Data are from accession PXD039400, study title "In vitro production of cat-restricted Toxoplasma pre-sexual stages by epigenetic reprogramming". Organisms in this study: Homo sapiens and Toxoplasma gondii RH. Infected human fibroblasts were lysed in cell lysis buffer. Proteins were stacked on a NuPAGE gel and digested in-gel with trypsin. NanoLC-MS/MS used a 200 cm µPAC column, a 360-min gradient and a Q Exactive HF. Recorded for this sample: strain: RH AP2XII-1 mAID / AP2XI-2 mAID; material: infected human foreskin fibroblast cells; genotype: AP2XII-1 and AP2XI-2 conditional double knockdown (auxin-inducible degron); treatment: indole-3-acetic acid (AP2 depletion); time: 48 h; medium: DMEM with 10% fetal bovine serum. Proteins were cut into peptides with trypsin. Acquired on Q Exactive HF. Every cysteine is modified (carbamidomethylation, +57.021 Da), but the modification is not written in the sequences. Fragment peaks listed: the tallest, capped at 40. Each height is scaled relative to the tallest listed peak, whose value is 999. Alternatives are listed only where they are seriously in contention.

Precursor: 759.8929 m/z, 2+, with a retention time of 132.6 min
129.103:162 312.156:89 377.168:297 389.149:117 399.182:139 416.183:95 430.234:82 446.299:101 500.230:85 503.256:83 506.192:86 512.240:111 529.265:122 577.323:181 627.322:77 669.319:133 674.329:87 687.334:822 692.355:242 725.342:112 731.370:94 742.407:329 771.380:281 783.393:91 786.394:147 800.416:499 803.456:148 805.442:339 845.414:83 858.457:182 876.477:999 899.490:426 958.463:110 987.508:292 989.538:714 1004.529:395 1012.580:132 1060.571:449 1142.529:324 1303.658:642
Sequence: SKDQAWDELSVLK (confidence 0.90); else LSQWQALDTVTEK (confidence 0.05)
Another sequence also explains some of the peaks.
PTMs: none | Chemical formula: C67H107N17O23 | Precursor mass error: -0.9 ppm | Matched intensity: 23% | Bonds covered: 6 of 12 | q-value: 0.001 | Source protein: Peptidyl-prolyl cis-trans isomerase (BN1205_075520, B9PKZ1) | Location: 36-48 | Organism: Toxoplasma gondii | Order not fixed by the main ion series: S1-K2, D3-Q4, E8-L9, S10-K13
Peak labels, assuming the first: {"989.54": "y8", "1303.66": "y11", "1060.57": "y9", "129.10": "y1-18", "803.46": "y7", "446.30": "y4", "416.18": "b7^2"}